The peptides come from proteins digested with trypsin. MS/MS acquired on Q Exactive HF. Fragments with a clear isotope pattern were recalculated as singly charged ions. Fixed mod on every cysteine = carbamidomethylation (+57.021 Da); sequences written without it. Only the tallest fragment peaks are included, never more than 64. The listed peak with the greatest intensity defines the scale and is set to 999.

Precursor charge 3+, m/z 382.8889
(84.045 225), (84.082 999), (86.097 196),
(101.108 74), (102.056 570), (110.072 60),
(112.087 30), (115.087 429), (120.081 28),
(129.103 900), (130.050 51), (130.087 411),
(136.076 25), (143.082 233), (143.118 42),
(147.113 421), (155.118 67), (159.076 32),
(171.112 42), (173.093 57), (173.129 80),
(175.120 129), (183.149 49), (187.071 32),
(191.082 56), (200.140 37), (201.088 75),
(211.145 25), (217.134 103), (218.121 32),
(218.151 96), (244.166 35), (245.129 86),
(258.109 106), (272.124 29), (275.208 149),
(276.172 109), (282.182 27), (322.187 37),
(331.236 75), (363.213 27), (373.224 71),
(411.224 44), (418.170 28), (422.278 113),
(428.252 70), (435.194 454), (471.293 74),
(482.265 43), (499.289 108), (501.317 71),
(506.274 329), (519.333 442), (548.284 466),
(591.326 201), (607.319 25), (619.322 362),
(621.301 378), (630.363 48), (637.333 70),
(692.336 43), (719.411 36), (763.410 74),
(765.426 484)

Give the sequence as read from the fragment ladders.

Converting the precursor at m/z 382.8889 (3+) to neutral mass gives 1145.645 Da.

In the y series, reading runs from the C-terminus and begins at water plus a proton (19.018):
y1 147.113: +128.095 = K
y2 275.208: +128.095 = K
y3 422.278: +147.070 = F
y4 519.333: +97.055 = P
y6 719.411: +200.078 = a gap that fits A + E (order open)
From the final y ion to the whole peptide (MH+): 427.24 = residues left unassigned

b ladder, read from the N-terminal end, beginning with a proton (1.007):
b ion 428.252: +427.245 = residues left unassigned
b ion 499.289: +71.037 = A

Given the precursor mass, the b ion at 499.289 and the y ion at 519.333 break bonds that are 129.04 apart: E

Partial sequence: [gap 427.245]AEPFKK.

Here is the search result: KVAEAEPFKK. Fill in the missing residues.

427.245 = KVAE (calculated 427.243)
Its calculated mass is 1145.644 Da, and the precursor gives 1145.645.

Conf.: 99%
Fragment matches: immonium K-NH3 84.082 | y(1)-H2O 129.103 | immonium E 102.056 | y(4) 519.333 | y(1) 147.113 | y(1)-NH3 130.087 | immonium E-H2O 84.045 | y(2) 275.208 | y(3) 422.278 | b(5) 499.289 | a(1) 101.108 | a(5) 471.293 | y(4)-H2O 501.317 | b(4) 428.252 | y(5)-H2O 630.363 | b(4)-NH3 411.224 | b(5)-NH3 482.265 | y(6) 719.411 | immonium F 120.081 | b(3)-NH3 282.182 | b(2)-NH3 211.145